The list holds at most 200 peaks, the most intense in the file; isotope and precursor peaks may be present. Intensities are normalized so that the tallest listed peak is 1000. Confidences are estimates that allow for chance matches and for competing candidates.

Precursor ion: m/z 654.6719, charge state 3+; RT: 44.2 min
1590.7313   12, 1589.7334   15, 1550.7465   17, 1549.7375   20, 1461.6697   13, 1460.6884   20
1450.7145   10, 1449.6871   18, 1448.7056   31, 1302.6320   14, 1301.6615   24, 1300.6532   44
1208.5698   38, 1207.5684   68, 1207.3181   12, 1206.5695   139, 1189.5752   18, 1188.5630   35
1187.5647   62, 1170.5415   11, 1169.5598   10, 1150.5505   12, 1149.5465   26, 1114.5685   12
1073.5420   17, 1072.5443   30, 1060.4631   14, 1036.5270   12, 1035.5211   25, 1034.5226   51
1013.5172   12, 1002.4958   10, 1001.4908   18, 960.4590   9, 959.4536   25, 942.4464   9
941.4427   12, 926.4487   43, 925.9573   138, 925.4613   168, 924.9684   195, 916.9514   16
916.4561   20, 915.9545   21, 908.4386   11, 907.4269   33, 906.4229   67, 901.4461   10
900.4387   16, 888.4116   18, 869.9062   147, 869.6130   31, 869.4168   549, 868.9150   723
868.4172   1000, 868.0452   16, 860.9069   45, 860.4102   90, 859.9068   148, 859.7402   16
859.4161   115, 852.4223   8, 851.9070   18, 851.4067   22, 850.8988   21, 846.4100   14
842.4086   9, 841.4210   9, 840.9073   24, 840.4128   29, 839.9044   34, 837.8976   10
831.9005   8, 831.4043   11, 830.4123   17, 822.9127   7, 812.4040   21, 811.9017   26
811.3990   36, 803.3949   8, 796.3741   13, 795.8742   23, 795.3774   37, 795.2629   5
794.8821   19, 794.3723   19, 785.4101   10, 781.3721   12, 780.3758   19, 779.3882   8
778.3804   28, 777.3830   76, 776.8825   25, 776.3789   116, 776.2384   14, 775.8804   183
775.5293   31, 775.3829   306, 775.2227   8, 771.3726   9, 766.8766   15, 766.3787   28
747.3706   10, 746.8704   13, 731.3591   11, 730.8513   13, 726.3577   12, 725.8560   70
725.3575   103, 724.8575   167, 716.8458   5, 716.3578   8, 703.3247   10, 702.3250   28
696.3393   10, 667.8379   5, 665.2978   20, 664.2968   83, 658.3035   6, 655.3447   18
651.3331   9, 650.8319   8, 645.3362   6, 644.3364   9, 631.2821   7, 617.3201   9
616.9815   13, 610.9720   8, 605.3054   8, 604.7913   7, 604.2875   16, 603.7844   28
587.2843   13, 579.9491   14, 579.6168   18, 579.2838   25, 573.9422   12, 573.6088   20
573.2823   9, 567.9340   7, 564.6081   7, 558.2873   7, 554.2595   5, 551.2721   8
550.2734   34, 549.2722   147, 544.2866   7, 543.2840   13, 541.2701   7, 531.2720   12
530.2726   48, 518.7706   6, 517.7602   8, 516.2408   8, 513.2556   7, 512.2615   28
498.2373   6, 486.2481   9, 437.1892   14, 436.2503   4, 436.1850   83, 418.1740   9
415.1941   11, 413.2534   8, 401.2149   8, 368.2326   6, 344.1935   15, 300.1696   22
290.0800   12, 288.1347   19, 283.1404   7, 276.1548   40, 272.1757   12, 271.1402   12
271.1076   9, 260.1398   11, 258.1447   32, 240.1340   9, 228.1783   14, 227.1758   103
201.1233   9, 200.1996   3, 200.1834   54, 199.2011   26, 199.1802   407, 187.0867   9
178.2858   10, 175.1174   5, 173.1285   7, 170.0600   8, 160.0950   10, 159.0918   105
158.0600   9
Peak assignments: 276.1548: y2 +EK; 436.1850: y3 +C(+57.02); 549.2722: y4 +L; 664.2968: y5 +D; 906.4229: y7 +EL; 1034.5226: y8 +K; 517.7602: y8(2+); 1149.5465: y9 +D; 1206.5695: y10 +G; 603.7844: y10(2+); 1448.7056: y11 +K(+114.04); 724.8575: y11(2+); 1549.7375: y12 +T; 775.3829: y12(2+); 868.4172: y13(2+) +W; 579.2838: y13(3+); 924.9684: y14(2+) +I; 616.9815: y14(3+); 227.1758: b2 +II; 413.2534: b3 +W; 258.1447: y2-H2O; 418.1740: y3-H2O; 888.4116: y7-H2O; 766.3787: y12-H2O(2+); 859.4161: y13-H2O(2+); 859.9068: y13-NH3(2+); 915.9545: y14-H2O(2+); 199.1802: a2; 260.1398: int. WT-CO; 272.1757: int. IW-CO; 288.1347: int. WT; 290.0800: int. C(+57.02)E; 300.1696: int. IW; 344.1935: int. TK(+114.04); 401.2149: int. TK(+114.04)G; 415.1941: int. K(+114.04)GD; 512.2615: int. WTK(+114.04)-H2O; 516.2408: int. TK(+114.04)GD; 530.2726: int. WTK(+114.04); 159.0918: immonium W; 160.0950: immonium W+i; 200.1834: a2+i; 228.1783: b2+i; 437.1892: y3+i; 531.2720: int. WTK(+114.04)+i; 550.2734: y4+i; 551.2721: y4+2i; 579.6168: y13(3+)+i; 579.9491: y13(3+)+2i; 604.2875: y10(2+)+i; 604.7913: y10(2+)+2i; 617.3201: y14(3+)+i; 665.2978: y5+i; 725.3575: y11(2+)+i; 725.8560: y11(2+)+2i; 726.3577: y11(2+)+3i; 766.8766: y12-H2O(2+)+i; 775.8804: y12(2+)+i; 776.3789: y12(2+)+2i; 776.8825: y12(2+)+3i; 860.4102: y13-NH3(2+)+i; 860.9069: y13-NH3(2+)+2i; 868.9150: y13(2+)+i; 869.4168: y13(2+)+2i; 907.4269: y7+i; 916.4561: y14-H2O(2+)+i; 916.9514: y14-H2O(2+)+2i; 1035.5211: y8+i; 1036.5270: y8+2i; 1150.5505: y9+i; 1207.5684: y10+i; 1208.5698: y10+2i; 1550.7465: y12+i
Candidate: IIWTK(+114.04)GDKELDLC(+57.02)EK - very strong
Modified residues: a diglycine remnant of ubiquitin on K5 and carbamidomethylation on C13 | Molecular formula: C86H140N22O28S | Mass error: +0.5 ppm | Explained intensity: 73% | Bonds covered: 12 of 14 | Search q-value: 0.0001 | Protein: Titin (Ttn, A2ASS6) | Protein positions: 30868-30882

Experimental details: Organism of origin: Mus musculus. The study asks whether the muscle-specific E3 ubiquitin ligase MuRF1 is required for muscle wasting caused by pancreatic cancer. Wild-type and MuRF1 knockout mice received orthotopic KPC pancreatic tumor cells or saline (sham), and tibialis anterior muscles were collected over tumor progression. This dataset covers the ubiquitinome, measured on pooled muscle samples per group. Recorded for this sample: material: tibialis anterior muscle (pooled); extract: diGly (K-ε-GG) ubiquitin remnant peptide enrichment. Proteins were proteolysed with trypsin. Measured on Orbitrap Fusion Lumos (HCD).